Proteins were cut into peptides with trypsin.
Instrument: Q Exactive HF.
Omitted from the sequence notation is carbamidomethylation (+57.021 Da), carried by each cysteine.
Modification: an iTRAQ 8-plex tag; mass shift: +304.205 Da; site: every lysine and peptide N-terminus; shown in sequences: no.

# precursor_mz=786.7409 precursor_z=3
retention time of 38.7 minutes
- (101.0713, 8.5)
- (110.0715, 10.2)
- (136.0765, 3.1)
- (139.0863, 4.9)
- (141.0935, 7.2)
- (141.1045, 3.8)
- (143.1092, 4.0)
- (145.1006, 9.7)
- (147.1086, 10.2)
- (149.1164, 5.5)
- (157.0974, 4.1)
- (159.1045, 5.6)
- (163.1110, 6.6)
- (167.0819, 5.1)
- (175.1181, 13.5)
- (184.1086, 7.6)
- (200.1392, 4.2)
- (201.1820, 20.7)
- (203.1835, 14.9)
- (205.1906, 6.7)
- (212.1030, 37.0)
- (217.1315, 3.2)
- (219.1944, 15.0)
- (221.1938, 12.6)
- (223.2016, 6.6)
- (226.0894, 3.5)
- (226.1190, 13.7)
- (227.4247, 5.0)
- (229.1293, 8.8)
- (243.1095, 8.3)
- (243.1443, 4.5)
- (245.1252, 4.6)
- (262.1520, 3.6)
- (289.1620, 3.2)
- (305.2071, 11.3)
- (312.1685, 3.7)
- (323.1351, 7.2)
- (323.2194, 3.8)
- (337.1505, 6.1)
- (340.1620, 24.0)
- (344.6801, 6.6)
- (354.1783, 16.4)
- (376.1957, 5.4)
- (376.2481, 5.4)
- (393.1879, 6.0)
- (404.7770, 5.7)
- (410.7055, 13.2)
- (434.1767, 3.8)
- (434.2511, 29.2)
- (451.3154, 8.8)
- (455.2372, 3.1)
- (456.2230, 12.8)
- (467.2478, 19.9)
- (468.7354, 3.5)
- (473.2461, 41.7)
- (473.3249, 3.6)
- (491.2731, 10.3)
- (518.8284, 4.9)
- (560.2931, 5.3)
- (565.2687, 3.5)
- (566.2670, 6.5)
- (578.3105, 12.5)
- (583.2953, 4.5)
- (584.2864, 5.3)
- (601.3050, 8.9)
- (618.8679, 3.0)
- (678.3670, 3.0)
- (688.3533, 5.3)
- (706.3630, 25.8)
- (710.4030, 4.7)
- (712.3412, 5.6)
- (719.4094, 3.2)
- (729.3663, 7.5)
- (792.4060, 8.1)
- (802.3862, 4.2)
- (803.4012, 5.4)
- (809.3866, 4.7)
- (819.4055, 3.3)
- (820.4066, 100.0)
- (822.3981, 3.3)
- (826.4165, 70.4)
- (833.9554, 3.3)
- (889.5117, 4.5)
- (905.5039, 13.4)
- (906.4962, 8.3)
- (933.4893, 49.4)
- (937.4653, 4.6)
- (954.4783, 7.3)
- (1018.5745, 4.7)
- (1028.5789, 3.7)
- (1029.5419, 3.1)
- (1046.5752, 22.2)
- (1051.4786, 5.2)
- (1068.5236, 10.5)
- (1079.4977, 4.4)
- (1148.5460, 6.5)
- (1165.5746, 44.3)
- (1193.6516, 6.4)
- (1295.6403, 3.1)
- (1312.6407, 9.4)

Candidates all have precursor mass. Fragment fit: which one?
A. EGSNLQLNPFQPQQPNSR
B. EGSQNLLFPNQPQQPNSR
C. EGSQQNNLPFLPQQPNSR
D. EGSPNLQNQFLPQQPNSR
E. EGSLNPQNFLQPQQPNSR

B fits best. The counts of b and y ions that match are 14 for A, 20 for B, 11 for C, 10 for D and 11 for E.

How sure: 99%
Interpreted peaks:
- imm(Q), 101.0713
- y1, 175.1181
- PN-CO internal, 184.1086
- PN internal, 212.1030
- QP internal, 226.1190
- QN internal, 243.1095
- y2-NH3, 245.1252
- y2, 262.1520
- PNQ internal, 340.1620
- QPQ internal, 354.1783
- y3, 376.1957
- b1, 434.2511
- y4-H2O, 455.2372
- y4-NH3, 456.2230
- y8-H2O^2, 468.7354
- y4, 473.2461
- b2, 491.2731
- b3-H2O, 560.2931
- b3, 578.3105
- y10^2, 583.2953
- y5-NH3, 584.2864
- y5, 601.3050
- b4-H2O, 688.3533
- b4, 706.3630
- y6-NH3, 712.3412
- y6, 729.3663
- b5-H2O, 802.3862
- y7-NH3, 809.3866
- b5, 820.4066
- y7, 826.4165
- a6, 905.5039
- b6, 933.4893
- y8-NH3, 937.4653
- y8, 954.4783
- b7-H2O, 1028.5789
- b7-NH3, 1029.5419
- b7, 1046.5752
- y9-NH3, 1051.4786
- y9, 1068.5236
- y10-NH3, 1148.5460
- y10, 1165.5746
- b8, 1193.6516
- y11, 1312.6407